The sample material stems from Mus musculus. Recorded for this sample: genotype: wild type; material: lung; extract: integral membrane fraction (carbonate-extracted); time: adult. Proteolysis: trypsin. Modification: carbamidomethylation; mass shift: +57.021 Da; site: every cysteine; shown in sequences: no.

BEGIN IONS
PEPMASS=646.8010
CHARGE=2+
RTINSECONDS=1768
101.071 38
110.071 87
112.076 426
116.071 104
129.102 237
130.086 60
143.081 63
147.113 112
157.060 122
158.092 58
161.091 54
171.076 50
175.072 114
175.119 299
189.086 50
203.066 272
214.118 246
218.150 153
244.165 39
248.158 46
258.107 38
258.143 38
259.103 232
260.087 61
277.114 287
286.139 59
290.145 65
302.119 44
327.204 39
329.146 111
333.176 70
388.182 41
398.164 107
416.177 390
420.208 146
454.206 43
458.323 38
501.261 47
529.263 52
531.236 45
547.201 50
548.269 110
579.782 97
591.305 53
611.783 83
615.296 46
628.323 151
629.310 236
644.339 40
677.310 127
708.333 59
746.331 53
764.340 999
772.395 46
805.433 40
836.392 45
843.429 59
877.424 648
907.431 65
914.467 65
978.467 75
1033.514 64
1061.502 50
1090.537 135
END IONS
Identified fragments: 101.071: immonium Q; 129.102: y1-H2O; 130.086: y1-NH3; 147.113: y1; 175.072: a2; 203.066: b2; 214.118: int. GK[Formyl]; 218.150: y2; 258.107: int. EQ; 260.087: b3; 327.204: int. GK[Formyl]I; 329.146: int. DGK[Formyl]; 333.176: y3; 388.182: a4; 398.164: b4-H2O; 416.177: b4; 420.208: y4; 529.263: b5; 531.236: y5-NH3; 548.269: y5; 677.310: y6; 746.331: y7-H2O; 764.340: y7; 877.424: y8; 1033.514: y9; 1090.537: y10
Proposed peptide: SDGK[Formyl]ISEQSDAK - probable, 90%
PTMs: formylation on K4; Formula: C51H85N15O24; Share of listed intensity explained: 56%